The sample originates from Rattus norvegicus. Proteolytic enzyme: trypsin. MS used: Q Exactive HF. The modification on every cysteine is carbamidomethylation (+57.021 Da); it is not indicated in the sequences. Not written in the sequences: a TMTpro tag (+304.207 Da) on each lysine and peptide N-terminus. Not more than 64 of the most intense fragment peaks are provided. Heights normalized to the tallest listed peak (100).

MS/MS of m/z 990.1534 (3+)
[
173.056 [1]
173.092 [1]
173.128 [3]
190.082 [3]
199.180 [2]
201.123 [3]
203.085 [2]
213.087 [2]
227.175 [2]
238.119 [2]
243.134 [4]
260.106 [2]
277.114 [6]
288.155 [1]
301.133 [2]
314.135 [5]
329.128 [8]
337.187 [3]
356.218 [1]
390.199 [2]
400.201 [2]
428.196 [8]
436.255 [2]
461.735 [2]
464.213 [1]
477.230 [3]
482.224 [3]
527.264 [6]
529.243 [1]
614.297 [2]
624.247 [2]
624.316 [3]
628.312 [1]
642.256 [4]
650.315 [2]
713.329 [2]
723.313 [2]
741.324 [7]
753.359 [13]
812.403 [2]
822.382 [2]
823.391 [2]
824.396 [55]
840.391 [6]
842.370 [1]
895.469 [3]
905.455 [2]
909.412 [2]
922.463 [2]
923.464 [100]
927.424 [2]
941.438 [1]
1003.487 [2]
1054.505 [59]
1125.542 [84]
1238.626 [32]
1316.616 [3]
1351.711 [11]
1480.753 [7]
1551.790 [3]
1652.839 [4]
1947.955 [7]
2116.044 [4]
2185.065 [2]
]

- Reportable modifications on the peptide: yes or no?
  No, none.

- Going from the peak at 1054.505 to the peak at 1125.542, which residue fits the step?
  Gap: 71.037 | Match: alanine (A) | Residue mass: 71.037

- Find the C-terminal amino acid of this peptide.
  Asparagine (N).

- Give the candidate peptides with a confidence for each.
  - MGMEAVMALLEATPDTPACVVSLSGN (confidence 0.99)

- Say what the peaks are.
  y2-17 = 173.056, int AT = 173.092, int SL-28 = 173.128, y2 = 190.082, int LL-28 = 199.180, int SL = 201.123, int MA = 203.085, int PD = 213.087, int LL = 227.175, int LE = 243.134, int CV = 260.106, y3 = 277.114, int SLS = 288.155, int TPD = 314.135, int PAC = 329.128, int LLE = 356.218, y4 = 390.199, int PACV = 428.196, b1 = 436.255, y5 = 477.230, int PDTPA = 482.224, int PACVV = 527.264, int PACVVS = 614.297, b3 = 624.316, int PDTPAC = 642.256, b4 = 753.359, b5 = 824.396, a6 = 895.469, b6-18 = 905.455, b6 = 923.464, y10 = 1003.487, b7 = 1054.505, b8 = 1125.542, b9 = 1238.626, y13 = 1316.616, b10 = 1351.711, b11 = 1480.753, b12 = 1551.790, b13 = 1652.839, b16-18 = 1947.955, b18-18 = 2116.044

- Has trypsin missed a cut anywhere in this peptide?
  There are none.

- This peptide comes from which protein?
  ATP-dependent 6-phosphofructokinase, liver type (Pfkl, P30835), residues 316 to 341.